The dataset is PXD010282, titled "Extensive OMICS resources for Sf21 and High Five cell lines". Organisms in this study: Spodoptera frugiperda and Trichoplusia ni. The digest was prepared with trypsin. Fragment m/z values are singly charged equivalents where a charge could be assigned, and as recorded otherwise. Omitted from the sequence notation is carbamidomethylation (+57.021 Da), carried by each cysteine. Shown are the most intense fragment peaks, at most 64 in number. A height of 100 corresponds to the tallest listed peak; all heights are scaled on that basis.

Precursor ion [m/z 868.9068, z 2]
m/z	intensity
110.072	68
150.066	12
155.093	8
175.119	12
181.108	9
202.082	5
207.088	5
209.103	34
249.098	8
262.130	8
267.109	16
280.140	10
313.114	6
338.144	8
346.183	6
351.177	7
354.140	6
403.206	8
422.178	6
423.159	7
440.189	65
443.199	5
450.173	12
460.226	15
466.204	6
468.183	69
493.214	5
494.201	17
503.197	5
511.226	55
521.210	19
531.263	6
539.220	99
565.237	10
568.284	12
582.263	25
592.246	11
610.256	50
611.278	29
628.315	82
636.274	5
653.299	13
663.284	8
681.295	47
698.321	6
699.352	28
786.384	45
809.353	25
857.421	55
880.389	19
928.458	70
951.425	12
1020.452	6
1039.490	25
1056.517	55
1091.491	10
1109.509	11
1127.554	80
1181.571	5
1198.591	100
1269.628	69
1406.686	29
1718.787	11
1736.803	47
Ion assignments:
imm(H): 110.072
y1: 175.119
int(HA-28): 181.108
b3: 202.082
int(HA): 209.103
int(EH-18): 249.098
int(EH): 267.109
int(HAA): 280.140
b4-18: 313.114
int(EHA): 338.144
y4: 346.183
int(HAAA): 351.177
int(SEH): 354.140
y5: 403.206
a5: 440.189
y6-17: 443.199
b5-18: 450.173
y6: 460.226
b5: 468.183
a6: 511.226
b6-18: 521.210
y7: 531.263
b6: 539.220
a7: 582.263
b7-18: 592.246
b7: 610.256
y8: 628.315
a8: 653.299
b8-18: 663.284
b8: 681.295
y9: 699.352
y10: 786.384
b9: 809.353
y11: 857.421
b10: 880.389
y12: 928.458
b11: 951.425
b12-18: 1020.452
y13-17: 1039.490
y13: 1056.517
b13-18: 1091.491
y14: 1127.554
y15-17: 1181.571
y15: 1198.591
y16: 1269.628
y17: 1406.686
parent: 1736.803
Top hit: GGSEHAAAQAASAPAGGGGGR (99%)
Modifications: none
Formula: C68H109N27O27
Precursor mass error: +0.2 ppm
Residues the ladder does not order: G1-S3